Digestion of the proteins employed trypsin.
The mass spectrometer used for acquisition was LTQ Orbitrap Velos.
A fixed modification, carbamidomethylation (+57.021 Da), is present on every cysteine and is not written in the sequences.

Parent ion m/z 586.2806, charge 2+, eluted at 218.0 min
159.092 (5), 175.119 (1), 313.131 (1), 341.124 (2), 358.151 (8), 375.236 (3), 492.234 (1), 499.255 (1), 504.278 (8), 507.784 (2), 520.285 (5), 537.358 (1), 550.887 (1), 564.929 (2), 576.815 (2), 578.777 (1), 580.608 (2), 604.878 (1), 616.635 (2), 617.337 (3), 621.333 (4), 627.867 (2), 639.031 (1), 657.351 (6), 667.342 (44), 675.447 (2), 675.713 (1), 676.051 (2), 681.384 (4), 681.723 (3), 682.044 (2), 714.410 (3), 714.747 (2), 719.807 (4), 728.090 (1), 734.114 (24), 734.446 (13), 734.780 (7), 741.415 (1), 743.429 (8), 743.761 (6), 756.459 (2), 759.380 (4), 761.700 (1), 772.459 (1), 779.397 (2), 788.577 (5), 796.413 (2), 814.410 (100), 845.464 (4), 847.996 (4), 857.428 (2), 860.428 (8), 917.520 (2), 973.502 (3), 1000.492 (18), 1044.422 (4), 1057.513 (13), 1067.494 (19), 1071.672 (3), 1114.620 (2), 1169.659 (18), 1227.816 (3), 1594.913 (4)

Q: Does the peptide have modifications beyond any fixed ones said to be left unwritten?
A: No modification to report.

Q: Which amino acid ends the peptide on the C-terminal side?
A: R = arginine.

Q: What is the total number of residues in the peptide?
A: 9 residues long.

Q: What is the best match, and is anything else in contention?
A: NGWFYEISR, almost certain

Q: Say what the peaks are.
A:
imm W: 159.092
y1: 175.119
b3-NH3: 341.124
b3: 358.151
y3: 375.236
y7-NH3++: 492.234
y4: 504.278
y5: 667.342
y6: 814.410
y7: 1000.492
y8: 1057.513

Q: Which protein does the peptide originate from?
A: Uncharacterized protein (LOC112287209, A0A2K1LBN7), residues 308 to 316.

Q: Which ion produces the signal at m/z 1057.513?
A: Ion y8 is the peak at m/z 1057.513: the last 8 residues (GWFYEISR), charge 1+.

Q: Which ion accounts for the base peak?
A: Peak m/z 814.410 -> y6: the last 6 residues (FYEISR), charge 1+.